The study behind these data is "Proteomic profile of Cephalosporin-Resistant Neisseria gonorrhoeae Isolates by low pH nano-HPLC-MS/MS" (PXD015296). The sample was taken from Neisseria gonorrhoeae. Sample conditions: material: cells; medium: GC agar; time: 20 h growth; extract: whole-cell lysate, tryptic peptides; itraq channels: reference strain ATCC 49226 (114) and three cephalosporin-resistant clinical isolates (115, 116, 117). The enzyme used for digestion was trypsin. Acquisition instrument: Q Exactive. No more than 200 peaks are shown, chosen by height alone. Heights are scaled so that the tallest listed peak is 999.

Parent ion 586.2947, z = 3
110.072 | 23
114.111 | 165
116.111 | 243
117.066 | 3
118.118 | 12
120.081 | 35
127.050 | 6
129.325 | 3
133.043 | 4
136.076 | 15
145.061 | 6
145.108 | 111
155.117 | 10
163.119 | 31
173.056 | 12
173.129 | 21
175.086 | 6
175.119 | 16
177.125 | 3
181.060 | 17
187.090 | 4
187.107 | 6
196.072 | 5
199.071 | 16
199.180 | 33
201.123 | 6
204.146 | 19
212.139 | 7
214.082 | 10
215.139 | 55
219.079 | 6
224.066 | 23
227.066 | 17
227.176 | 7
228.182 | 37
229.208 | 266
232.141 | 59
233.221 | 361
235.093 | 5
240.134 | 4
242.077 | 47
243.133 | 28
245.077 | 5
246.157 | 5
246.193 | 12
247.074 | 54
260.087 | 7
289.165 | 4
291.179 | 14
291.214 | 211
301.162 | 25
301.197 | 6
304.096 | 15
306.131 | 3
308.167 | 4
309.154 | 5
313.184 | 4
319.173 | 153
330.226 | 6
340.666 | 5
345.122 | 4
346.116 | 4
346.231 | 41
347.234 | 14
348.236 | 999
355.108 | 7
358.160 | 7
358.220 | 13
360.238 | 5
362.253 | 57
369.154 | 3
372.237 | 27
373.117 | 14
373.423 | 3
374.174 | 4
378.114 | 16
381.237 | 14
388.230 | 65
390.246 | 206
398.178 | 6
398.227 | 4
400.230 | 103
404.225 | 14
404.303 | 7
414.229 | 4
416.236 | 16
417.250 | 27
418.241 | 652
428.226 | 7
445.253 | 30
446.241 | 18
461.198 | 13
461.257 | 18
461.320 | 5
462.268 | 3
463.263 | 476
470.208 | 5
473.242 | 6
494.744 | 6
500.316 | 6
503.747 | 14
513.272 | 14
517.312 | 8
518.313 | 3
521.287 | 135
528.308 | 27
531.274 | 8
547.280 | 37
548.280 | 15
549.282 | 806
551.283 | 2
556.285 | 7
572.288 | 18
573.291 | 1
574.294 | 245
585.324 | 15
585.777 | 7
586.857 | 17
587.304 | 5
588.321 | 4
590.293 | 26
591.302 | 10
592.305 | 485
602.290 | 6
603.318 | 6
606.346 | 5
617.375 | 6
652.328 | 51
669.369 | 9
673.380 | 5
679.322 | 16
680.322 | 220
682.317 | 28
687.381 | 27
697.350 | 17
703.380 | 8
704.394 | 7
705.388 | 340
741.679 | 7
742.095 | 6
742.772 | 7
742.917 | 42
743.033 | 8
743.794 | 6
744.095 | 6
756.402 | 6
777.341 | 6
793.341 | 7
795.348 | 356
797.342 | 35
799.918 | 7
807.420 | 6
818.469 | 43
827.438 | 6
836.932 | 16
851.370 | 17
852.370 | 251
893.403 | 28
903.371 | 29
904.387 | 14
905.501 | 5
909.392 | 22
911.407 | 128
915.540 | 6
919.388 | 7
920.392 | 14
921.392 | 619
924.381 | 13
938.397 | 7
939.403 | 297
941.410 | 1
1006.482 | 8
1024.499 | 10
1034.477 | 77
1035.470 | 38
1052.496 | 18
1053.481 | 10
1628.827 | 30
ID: [iTRAQ4plex]-SSVMMDGSLLEDGK[iTRAQ4plex], probability 99%
Elemental formula: C67[13C]6H125N17[15N]2O26S2; Monoisotopic mass: 1755.8627 Da; Precursor error: -0.2 ppm; Bonds covered: 13 of 13; Observed mass: 1755.862 Da; Termini: one end was not made by the enzyme; Order not shown by the fragments: none
Matched peaks: y1 291.214, y2 348.236, y3 463.263, y4 592.305, y5 705.388, y6 818.469, y7 905.501, b1 232.141, b2 319.173, b3 418.241, b4 549.282, b5 680.322, b6 795.348, b7 852.370, b8 939.403, y2-H2O 330.226, y3-H2O 445.253, y4-H2O 574.294, y5-H2O 687.381, b2-H2O 301.162, b3-H2O 400.230, b4-H2O 531.274, b6-H2O 777.341, b8-H2O 921.392, b9-H2O 1034.477, a1 204.146, a2 291.179, a3 390.246, a4 521.287, a5 652.328, a8 911.407, int(GS-CO) 117.066, int(GS-H2O) 127.050, int(GS) 145.061, int(DG) 173.056, int(SL-CO) 173.129, int(SV) 187.107, int(LL-CO) 199.180, int(SL) 201.123, int(LE-CO) 215.139, int(MD-CO) 219.079, int(ED-H2O) 227.066, int(LL) 227.176, int(DGS-H2O) 242.077, int(LE) 243.133, int(ED) 245.077, int(MD) 247.074, int(DGS) 260.087, int(MDG) 304.096, int(LED) 358.160, int(MMD) 378.114, cleaved tag 145.108, reporter ion 114.111, reporter ion 116.111